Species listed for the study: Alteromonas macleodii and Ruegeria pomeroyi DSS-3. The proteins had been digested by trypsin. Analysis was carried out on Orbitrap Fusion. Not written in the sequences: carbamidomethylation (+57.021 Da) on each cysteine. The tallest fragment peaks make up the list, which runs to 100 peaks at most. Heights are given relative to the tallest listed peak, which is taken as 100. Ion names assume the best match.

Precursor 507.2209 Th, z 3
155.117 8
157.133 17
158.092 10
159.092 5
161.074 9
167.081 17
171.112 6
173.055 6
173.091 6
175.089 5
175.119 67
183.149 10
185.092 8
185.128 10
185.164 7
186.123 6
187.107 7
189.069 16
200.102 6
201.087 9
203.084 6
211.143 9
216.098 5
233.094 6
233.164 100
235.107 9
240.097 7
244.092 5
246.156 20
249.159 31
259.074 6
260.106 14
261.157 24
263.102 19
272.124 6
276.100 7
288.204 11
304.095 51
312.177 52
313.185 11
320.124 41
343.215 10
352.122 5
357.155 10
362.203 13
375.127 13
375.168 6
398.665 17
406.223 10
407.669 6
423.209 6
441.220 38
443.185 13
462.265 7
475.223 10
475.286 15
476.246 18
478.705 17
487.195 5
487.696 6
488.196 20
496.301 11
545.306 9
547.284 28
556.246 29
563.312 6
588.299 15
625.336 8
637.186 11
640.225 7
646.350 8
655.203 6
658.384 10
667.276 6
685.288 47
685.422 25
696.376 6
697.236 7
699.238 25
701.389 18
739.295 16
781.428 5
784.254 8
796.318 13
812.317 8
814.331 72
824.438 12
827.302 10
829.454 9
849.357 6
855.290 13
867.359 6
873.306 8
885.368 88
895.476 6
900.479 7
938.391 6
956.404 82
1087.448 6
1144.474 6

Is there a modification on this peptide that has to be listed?
Negative.

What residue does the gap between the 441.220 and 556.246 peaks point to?
It works out to 115.026, which fits aspartate (D) (residue mass 115.027).

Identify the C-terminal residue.
Arginine, i.e. R.

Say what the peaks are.
158.092 -> y1-NH3+, 161.074 -> GM-CO internal, 173.055 -> DG internal, 173.091 -> AE-CO internal, 175.089 -> MA-CO internal, 175.119 -> y1+, 189.069 -> GM internal, 201.087 -> AE internal, 203.084 -> MA internal, 233.164 -> a2+, 235.107 -> FD-CO internal, 260.106 -> GMA internal, 261.157 -> b2+, 263.102 -> FD internal, 272.124 -> AAE internal, 304.095 -> DGM internal, 312.177 -> y2+, 320.124 -> FDG internal, 398.665 -> y6-H2O++, 407.669 -> y6++, 423.209 -> y3-H2O+, 441.220 -> y3+, 443.185 -> y7++, 478.705 -> y8++, 556.246 -> y4+, 667.276 -> y5-H2O+, 685.288 -> y5+, 796.318 -> y6-H2O+, 814.331 -> y6+, 867.359 -> y7-H2O+, 885.368 -> y7+, 938.391 -> y8-H2O+, 956.404 -> y8+, 1087.448 -> y9+, 1144.474 -> y10+

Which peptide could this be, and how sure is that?
1. LFDGMAAEEDEHR, 99%
Apparently also in the isolation window: KNAAEIAGAAEAHLR (3+), giving 288.204 -> y2+, 496.301 -> y4+, 625.336 -> y5+, 696.376 -> y6+, 824.438 -> y8+, 895.476 -> y9+